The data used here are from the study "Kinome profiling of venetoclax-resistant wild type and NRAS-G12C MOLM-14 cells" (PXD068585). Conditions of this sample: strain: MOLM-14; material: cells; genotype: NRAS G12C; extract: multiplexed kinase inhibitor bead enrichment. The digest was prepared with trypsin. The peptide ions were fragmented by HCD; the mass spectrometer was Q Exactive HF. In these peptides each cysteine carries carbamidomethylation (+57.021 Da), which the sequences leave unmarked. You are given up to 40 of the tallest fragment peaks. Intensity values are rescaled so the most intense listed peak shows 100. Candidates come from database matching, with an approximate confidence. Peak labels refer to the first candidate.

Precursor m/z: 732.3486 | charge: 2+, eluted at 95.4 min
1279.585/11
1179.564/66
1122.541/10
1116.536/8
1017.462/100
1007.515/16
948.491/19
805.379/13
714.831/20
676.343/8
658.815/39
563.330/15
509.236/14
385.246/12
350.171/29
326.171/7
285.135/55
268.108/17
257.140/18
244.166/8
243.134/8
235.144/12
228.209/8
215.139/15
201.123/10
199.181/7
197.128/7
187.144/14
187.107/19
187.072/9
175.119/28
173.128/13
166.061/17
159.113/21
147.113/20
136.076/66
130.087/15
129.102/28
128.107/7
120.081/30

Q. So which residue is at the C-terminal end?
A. Arginine, written R.

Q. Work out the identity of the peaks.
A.
y1 +R: 175.119
y4 +QLF: 563.330
y8: 1007.515
y9 +D: 1122.541
y10 +G: 1179.564
y11++ +H: 658.815
b2 +FH: 285.135
a2: 257.140
imm(F): 120.081

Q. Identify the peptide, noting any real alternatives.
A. FHGDSEIDQLFR
Est. probability: 99%

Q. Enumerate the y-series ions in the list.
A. y1, y4, y8, y9, y10 and y11.

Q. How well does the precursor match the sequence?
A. Calc. m/z 732.3493, error -1.0 ppm.

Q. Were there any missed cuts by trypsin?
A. Zero.

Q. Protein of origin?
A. Cyclin-dependent kinase 1 (CDK1, P06493), residues 204 to 215.